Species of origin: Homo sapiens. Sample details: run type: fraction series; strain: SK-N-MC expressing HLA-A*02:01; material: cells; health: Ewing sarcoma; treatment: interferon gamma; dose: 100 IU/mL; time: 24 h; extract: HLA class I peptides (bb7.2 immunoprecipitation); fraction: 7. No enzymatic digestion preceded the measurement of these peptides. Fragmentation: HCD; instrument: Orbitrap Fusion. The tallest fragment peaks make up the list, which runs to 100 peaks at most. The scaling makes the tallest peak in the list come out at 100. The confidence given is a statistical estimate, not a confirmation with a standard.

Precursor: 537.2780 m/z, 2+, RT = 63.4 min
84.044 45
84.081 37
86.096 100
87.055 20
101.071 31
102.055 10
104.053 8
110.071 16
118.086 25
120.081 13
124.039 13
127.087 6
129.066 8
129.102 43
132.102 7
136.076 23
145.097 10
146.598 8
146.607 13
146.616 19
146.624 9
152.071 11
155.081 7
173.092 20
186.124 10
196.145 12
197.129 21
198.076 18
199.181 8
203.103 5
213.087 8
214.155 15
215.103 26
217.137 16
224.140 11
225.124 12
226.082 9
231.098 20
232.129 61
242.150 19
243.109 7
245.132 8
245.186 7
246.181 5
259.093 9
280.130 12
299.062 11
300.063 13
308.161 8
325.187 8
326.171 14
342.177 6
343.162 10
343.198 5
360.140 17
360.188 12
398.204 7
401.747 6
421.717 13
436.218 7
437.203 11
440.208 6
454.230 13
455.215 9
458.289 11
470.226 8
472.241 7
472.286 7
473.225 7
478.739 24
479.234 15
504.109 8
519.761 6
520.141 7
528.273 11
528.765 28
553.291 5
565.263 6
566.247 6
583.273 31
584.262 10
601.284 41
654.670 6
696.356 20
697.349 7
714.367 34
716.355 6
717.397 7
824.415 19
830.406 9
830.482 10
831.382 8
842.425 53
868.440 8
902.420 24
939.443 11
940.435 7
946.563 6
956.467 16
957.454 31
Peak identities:
imm(E-18) 84.04
imm(L/I) 86.10
imm(N) 87.06
a(1) 101.07
imm(E) 102.06
y(1) 118.09
internal-TE-28 203.10
internal-TE-18 213.09
a(2) 214.16
y(2)-17 215.10
b(2)-18 224.14
b(2)-17 225.12
internal-TE 231.10
y(2) 232.13
b(2) 242.15
internal-QN 243.11
internal-EE 259.09
b(3)-18 325.19
b(3)-17 326.17
y(3)-18 342.18
y(3)-17 343.16
b(3) 343.20
internal-TEE 360.14
y(3) 360.19
b(4)-18 454.23
b(4)-17 455.22
b(4) 472.24
internal-LTEE 473.23
parent-18(2+) 528.27
parent-17(2+) 528.77
b(5)-18 583.27
b(5)-17 584.26
b(5) 601.28
b(6)-18 696.36
b(6) 714.37
b(7)-18 824.42
b(7) 842.43
b(8)-17 939.44
b(8) 956.47
Sequences that fit:
  QLTEELQNV (0.99)
Theoretical neutral mass: 1072.5401 Da
Precursor error: +1.3 ppm
Share of listed intensity explained: 53%
Bonds covered: 7 of 8
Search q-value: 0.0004
Protein's organism: Homo sapiens
Order not shown by the fragments: Q1-L2